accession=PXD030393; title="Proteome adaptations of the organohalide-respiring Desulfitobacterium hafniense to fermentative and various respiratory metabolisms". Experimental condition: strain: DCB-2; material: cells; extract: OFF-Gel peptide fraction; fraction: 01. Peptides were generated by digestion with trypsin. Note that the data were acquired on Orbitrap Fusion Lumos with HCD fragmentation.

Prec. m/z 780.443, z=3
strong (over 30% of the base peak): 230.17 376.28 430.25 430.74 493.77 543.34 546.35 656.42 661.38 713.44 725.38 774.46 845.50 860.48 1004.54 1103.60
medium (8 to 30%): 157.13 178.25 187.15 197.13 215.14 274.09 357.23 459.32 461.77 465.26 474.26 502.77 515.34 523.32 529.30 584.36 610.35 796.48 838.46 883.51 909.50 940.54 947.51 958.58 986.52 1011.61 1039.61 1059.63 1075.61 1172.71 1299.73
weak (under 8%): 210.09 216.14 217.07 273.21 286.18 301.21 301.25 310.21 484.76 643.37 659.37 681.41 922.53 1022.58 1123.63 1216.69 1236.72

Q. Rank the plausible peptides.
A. [TMT6plex]-AEILGM[Oxidation]SGVLTLAIDSM[Oxidation]K[TMT6plex]
Posterior probability: 99%

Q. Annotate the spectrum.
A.
y_1	376.28
y_2	523.32
y_3	610.35
y_4	725.38
y_5	838.46
y_6	909.50
y_7	1022.58
y_8	1123.63
y_9	1236.72
b_1	301.21
b_2	430.25
b_3	543.34
b_4	656.42
b_5	713.44
b_6	860.48
b_7	947.51
b_8	1004.54
b_9	1103.60
b_10	1216.69
y_2-CH4SO	459.32
y_3-CH4SO	546.35
y_4-CH4SO	661.38
y_5-CH4SO	774.46
y_6-CH4SO	845.50
y_7-CH4SO	958.58
y_8-CH4SO	1059.63
y_9-CH4SO	1172.71
b_6-CH4SO	796.48
b_7-CH4SO	883.51
b_8-CH4SO	940.54
b_8-H2O	986.52
b_9-CH4SO	1039.61
b_11-H2O	1299.73
a_1	273.21
a_3	515.34
a_9	1075.61
LT-CO internal	187.15
LT-H2O internal	197.13
LT internal	215.14
TLA internal	286.18
intact tag	230.17

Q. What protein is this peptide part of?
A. Cobalamin B12-binding domain protein (Dhaf_3886, B8FSB4), residues 142 to 159.

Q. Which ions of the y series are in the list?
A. y1, y2, y3, y4, y5, y6, y7, y8 and y9.